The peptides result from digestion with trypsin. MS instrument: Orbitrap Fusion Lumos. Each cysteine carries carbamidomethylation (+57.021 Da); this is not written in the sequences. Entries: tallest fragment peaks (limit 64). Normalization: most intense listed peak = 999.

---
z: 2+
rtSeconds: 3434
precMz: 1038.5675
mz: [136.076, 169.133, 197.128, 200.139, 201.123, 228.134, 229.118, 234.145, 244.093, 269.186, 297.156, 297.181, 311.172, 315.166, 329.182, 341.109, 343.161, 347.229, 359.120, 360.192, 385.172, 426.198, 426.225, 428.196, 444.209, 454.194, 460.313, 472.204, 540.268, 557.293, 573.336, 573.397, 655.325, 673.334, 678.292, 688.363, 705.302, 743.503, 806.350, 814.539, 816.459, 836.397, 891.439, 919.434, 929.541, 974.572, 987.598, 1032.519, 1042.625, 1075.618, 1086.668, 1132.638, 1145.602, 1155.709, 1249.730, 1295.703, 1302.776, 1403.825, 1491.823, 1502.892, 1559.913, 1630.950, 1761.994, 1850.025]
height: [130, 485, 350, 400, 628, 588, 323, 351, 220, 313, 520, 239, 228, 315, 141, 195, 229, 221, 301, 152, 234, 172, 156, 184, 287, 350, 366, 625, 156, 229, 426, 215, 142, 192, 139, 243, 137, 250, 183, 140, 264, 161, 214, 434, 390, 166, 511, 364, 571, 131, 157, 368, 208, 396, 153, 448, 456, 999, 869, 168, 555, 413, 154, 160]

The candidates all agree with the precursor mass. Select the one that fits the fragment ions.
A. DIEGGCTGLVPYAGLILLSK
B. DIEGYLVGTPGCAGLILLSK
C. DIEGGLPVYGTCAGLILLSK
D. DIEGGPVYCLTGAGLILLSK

Candidate C, DIEGGLPVYGTCAGLILLSK. How many b and y ions match? 8 for A, 8 for B, 13 for C and 8 for D.

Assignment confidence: good
Fragment ions: 136.08: Y immonium; 201.12: a2; 228.13: int. GGL; 229.12: b2; 234.15: y2; 244.09: int. EGG; 347.23: y3; 360.19: int. PVY; 444.21: a5; 454.19: b5-H2O; 460.31: y4; 472.20: b5; 573.40: y5; 678.29: int. PVYGTC; 743.50: y7; 814.54: y8; 974.57: y9; 1075.62: y10; 1132.64: y11; 1295.70: y12; 1491.82: y14